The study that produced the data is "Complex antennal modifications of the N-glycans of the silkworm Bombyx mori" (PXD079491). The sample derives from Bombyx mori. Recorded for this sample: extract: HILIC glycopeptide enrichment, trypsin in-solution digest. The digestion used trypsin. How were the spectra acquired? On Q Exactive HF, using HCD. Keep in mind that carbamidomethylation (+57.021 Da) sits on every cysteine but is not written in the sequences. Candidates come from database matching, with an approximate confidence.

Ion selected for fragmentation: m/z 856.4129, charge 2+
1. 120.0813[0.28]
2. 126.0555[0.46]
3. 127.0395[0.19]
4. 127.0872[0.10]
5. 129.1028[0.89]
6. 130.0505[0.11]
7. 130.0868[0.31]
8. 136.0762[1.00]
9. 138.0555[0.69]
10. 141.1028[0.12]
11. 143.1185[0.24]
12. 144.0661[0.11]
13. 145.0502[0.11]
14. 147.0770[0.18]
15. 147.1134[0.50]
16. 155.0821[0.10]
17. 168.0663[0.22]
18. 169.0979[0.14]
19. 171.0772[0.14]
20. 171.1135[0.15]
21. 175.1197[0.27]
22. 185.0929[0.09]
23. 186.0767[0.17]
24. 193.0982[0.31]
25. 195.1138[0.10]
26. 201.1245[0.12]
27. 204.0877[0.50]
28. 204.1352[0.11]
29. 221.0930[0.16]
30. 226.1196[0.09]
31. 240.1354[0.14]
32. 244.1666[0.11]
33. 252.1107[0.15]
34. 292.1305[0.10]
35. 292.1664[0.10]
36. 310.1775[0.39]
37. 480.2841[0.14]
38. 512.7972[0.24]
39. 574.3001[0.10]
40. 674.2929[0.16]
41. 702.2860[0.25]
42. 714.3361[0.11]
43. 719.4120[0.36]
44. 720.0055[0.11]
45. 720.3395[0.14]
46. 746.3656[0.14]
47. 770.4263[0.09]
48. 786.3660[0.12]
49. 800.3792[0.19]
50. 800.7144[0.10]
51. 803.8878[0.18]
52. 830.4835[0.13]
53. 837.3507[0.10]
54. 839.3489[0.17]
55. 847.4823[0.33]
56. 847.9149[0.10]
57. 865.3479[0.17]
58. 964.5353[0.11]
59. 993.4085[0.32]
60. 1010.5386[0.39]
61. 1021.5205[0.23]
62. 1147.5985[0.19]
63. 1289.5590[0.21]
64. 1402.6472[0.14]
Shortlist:
  GYASDAHYGAPAAGLYK - 99%
Mods: none
Chemical formula: C78H110N20O24
Explained intensity: 48%
Backbone bonds with an ion: 10 of 16
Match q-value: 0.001
From protein: Putative cuticle protein (BmorCPH30, C0H6I7)
Location: 68-84
Organism: Bombyx mori
Precursor neutral mass: 1710.811 Da
Termini: one end was not made by the enzyme
Peaks accounted for: [(129.1028, "y1-H2O"), (130.0868, "y1-NH3"), (136.0762, "immonium Y"), (147.1134, "y1"), (193.0982, "a2"), (221.0930, "b2"), (226.1196, "int GAP"), (240.1354, "int APA"), (292.1305, "b3"), (292.1664, "y2-H2O"), (310.1775, "y2"), (480.2841, "y4"), (574.3001, "y11(2+)"), (674.2929, "a7"), (702.2860, "b7"), (719.4120, "y7"), (746.3656, "y15(2+)"), (837.3507, "a8"), (865.3479, "b8"), (993.4085, "b10"), (1010.5386, "y10"), (1147.5985, "y11"), (1289.5590, "b14"), (1402.6472, "b15")]